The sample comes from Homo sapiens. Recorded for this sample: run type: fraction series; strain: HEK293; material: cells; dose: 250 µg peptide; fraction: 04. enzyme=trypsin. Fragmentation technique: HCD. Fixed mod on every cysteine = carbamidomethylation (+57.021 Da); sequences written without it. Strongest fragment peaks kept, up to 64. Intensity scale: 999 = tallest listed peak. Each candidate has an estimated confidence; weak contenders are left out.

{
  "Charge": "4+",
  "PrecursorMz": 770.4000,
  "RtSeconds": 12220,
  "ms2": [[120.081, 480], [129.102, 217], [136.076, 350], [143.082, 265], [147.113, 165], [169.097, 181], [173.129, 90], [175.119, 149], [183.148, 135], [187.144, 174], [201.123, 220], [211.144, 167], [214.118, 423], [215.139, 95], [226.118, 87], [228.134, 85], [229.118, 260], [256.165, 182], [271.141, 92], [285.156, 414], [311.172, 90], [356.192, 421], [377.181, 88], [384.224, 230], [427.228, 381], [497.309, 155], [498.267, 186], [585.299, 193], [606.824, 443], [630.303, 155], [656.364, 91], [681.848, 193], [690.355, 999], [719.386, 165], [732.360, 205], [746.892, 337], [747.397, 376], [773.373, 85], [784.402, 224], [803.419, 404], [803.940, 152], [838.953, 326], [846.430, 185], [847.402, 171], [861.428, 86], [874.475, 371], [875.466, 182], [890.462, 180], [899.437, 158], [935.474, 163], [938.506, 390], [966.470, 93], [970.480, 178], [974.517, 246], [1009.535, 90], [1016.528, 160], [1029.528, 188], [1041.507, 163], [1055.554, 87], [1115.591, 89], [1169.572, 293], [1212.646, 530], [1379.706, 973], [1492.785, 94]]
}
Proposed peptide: AAAAAAASFAAEQAGAAALLPLGAAADHHSLYK isolated at M+1 (confidence 90%)
Modified residues: none
Monoisotopic mass: 3076.5730 Da
Measured neutral mass: 3077.571 Da (M+1 peak)
Peaks accounted for: immonium F = 120.081 | y(1)-H2O = 129.102 | immonium Y = 136.076 | b(2) = 143.082 | y(1) = 147.113 | internal SL-CO = 173.129 | internal LP-CO = 183.148 | internal SL = 201.123 | internal LP = 211.144 | b(3) = 214.118 | internal AAL = 256.165 | internal AGAA = 271.141 | b(4) = 285.156 | b(5) = 356.192 | internal AASF = 377.181 | b(6) = 427.228 | b(7) = 498.267 | b(8) = 585.299 | y(13)-NH3++ = 681.848 | y(13)++ = 690.355 | b(9) = 732.360 | y(14)++ = 746.892 | y(14)++ isotope = 747.397 | y(6) = 784.402 | b(10) = 803.419 | y(16)++ = 838.953 | y(17)++ = 874.475 | y(7) = 899.437 | y(19)++ = 938.506 | y(8) = 970.480 | y(21)-NH3++ = 1029.528 | y(9) = 1041.507 | y(11) = 1169.572 | y(13) = 1379.706 | y(14) = 1492.785